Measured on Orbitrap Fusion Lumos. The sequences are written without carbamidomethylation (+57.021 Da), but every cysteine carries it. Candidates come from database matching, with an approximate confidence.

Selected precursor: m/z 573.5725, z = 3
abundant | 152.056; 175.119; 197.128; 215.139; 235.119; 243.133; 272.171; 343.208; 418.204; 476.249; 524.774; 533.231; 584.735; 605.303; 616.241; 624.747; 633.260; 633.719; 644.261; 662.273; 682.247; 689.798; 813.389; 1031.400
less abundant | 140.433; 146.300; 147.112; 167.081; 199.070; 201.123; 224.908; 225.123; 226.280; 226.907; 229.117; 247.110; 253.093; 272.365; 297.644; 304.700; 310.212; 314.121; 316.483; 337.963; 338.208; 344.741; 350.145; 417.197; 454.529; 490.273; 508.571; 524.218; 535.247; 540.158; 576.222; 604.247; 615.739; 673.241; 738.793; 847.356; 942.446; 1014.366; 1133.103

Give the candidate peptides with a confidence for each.
ELLPHDS(+79.97)GQEDNER (very high, 99%)

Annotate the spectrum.
175.12 (y1), 418.20 (y3), 533.23 (y4), 662.27 (y5), 847.36 (y7), 633.72 (y10++), 682.25 (y11++), 738.79 (y12++), 243.13 (b2), 644.26 (y5-H2O), 1031.40 (y9-H3PO4), 633.26 (y11-H3PO4++), 673.24 (y11-H2O++), 689.80 (y12-H3PO4++), 225.12 (b2-H2O), 338.21 (b3-H2O), 584.74 (b10-H2O++), 215.14 (a2), 235.12 (PH internal), 253.09 (HD internal), 350.15 (PHD internal)

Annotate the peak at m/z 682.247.
m/z 682.247 = y11++; the last 11 residues (PHDSGQEDNER), charge 2+.